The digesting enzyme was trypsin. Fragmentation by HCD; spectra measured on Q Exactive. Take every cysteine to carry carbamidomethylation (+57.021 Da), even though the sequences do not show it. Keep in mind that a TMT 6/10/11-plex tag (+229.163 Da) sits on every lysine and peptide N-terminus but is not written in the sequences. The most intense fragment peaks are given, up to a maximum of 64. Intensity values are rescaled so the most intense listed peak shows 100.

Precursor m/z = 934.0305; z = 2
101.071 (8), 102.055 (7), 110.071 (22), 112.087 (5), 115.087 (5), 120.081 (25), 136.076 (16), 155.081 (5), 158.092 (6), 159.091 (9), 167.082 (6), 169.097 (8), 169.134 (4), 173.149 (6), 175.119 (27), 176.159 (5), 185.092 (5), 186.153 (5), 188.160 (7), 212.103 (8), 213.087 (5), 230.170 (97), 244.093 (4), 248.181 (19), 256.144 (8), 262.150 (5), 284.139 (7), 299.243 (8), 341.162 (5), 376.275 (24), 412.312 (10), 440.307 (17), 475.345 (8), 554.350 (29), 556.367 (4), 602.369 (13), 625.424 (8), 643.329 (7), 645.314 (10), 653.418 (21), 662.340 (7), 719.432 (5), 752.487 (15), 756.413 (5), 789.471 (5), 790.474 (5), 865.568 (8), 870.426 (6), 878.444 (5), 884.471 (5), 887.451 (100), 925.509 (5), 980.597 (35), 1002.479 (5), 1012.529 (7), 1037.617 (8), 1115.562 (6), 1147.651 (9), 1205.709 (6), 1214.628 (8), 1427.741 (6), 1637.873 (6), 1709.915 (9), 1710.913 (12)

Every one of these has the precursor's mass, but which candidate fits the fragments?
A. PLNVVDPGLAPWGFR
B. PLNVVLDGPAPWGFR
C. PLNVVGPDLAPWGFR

Result: B, PLNVVLDGPAPWGFR.

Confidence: 90%
Annotation:
* 112.087 = R-NH3 immonium
* 120.081 = F immonium
* 155.081 = int(GP)
* 158.092 = y(1)-NH3
* 159.091 = W immonium
* 169.097 = int(PA)
* 175.119 = y(1)
* 230.170 = cleaved tag
* 256.144 = int(PW-CO)
* 284.139 = int(PW)
* 341.162 = int(PWG)
* 412.312 = a(2)
* 440.307 = b(2)
* 554.350 = b(3)
* 625.424 = a(4)
* 645.314 = y(5)-NH3
* 653.418 = b(4)
* 662.340 = y(5)
* 752.487 = b(5)
* 865.568 = b(6)
* 870.426 = y(8)-NH3
* 887.451 = y(8)
* 925.509 = parent-NH3 2+
* 980.597 = b(7)
* 1002.479 = y(9)
* 1037.617 = b(8)
* 1115.562 = y(10)
* 1205.709 = b(10)
* 1214.628 = y(11)
* 1427.741 = y(13)